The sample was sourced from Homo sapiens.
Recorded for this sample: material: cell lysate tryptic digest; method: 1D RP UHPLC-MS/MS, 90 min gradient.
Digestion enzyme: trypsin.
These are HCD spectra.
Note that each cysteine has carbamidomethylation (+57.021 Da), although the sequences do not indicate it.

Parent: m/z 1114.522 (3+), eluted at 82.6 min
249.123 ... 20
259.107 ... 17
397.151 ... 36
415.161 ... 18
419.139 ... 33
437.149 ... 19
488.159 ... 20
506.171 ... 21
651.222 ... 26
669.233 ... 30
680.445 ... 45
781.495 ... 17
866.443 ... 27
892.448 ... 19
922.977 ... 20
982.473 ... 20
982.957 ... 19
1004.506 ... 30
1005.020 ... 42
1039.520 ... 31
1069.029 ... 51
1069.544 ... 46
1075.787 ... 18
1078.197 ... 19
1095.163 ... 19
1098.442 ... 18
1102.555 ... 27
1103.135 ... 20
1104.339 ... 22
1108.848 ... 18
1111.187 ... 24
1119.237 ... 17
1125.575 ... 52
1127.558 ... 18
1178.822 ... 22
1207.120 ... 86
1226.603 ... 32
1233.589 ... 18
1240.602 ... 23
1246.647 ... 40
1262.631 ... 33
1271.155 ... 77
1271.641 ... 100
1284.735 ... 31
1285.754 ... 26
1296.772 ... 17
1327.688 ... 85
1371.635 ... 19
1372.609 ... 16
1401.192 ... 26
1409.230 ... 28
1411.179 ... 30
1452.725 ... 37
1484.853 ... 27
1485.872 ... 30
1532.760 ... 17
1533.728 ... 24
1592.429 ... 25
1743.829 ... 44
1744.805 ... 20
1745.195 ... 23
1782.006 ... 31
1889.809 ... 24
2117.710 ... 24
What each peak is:
ion	m/z
a(2)	249.123
b(2)-H2O	259.107
b(3)-H2O	419.139
b(3)	437.149
b(4)-H2O	506.171
b(5)-H2O	669.233
y(15)++	866.443
y(16)++	922.977
y(17)++	1004.506
y(18)++	1069.029
y(19)++	1125.575
y(20)++	1207.120
y(11)	1246.647
y(21)-NH3++	1262.631
y(21)++	1271.155
y(22)++	1327.688
y(23)++	1409.230
y(24)++	1452.725
y(25)++	1532.760
Hits:
* EFCSYLQYLEYLSQNRPPPNAYELFAK isolated at M+1, probability 0.90
Mods: only the fixed ones
Formula: C155H222N36O45S
Theoretical neutral mass: 3339.5911 Da
Matched intensity: 38%
Organism: Homo sapiens
Order not shown by the fragments: E1-F2, S13-R16, P17-K27